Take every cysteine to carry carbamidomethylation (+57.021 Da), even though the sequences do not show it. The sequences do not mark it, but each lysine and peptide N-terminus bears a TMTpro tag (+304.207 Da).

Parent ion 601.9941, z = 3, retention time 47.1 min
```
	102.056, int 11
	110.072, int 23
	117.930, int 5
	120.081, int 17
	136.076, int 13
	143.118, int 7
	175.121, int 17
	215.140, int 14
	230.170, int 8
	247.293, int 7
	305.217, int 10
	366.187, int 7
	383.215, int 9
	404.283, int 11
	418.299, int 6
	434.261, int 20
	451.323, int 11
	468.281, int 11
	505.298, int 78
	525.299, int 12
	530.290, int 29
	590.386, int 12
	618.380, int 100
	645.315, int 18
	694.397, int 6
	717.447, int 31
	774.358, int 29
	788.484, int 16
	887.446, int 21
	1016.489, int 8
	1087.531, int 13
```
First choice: EAIVAEIEDFHAR, probability 0.99
Molecular formula: C74[13C]7H127N19[15N]2O25
Precursor mass error: +6.5 ppm
Explained intensity: 81%
Bond coverage: 11 of 12
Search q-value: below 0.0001
Protein: Mitogen-activated protein kinase 7 (Mapk7, Q9WVS8)
Residues: 379-391
Observed mass: 1802.960 Da
Peak labels:
m/z 618.380: b3
m/z 505.298: b2
m/z 717.447: b4
m/z 774.358: y6
m/z 530.290: y4
m/z 110.072: imm. H
m/z 887.446: y7
m/z 434.261: b1
m/z 645.315: y5
m/z 120.081: imm. F
m/z 175.121: y1
m/z 788.484: b5
m/z 1087.531: y9
m/z 590.386: a3
m/z 102.056: imm. E
m/z 305.217: intact tag
m/z 383.215: y3
m/z 1016.489: y8
m/z 366.187: y3-NH3

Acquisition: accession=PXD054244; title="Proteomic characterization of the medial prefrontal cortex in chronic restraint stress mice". Sample organism: Mus musculus. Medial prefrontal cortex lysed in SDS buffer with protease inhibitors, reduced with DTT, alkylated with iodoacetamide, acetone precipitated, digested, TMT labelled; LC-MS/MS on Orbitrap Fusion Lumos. Sample details: material: medial prefrontal cortex. Proteolysis was carried out with trypsin. Data were collected on Orbitrap Fusion Lumos.